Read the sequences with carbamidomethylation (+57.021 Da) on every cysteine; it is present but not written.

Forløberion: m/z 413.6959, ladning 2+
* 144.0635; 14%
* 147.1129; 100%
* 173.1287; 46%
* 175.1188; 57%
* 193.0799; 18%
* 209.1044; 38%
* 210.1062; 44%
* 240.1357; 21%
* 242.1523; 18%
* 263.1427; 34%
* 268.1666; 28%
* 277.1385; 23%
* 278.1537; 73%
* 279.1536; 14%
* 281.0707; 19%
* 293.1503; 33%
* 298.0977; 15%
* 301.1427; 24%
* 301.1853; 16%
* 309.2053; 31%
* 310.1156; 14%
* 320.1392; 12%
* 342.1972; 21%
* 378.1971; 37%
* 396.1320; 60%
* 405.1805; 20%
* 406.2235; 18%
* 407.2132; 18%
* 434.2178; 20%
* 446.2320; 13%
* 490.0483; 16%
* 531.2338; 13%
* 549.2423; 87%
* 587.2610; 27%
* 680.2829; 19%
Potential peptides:
* [Gln->pyro-Glu]-QKGHDMK 90%
Modified residues: cyclisation to pyroglutamate on the N-terminus
Chemical formula: C34H55N11O11S
Precursor mass error: -3.7 ppm
Matched intensity: 39%
Backbone bonds with an ion: 4 of 6
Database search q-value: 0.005
Source protein: Pregnancy zone protein (Pzp, Q61838)
Organism: Mus musculus
Precursor neutral mass: 825.377 Da
Order not fixed by the main ion series: Q1-K2, G3-H4
Annotation: 147.1129 is y1; 549.2423 is b5; 278.1537 is y2; 587.2610 is y5; 240.1357 is b2; 405.1805 is precursor-NH3^2; 434.2178 is b4; 680.2829 is b6; 406.2235 is a4; 310.1156 is internal GHD; 531.2338 is b5-H2O

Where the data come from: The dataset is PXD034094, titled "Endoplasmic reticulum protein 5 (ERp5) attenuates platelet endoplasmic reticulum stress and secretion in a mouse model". Sample from Mus musculus. Recorded for this sample: genotype: wild type; material: platelet releasate; treatment: thrombin 0.5 U/ml; time: 5 min; sex: male. The digesting enzyme was trypsin. The mass spectrometer used was Q Exactive HF, with HCD as the fragmentation method.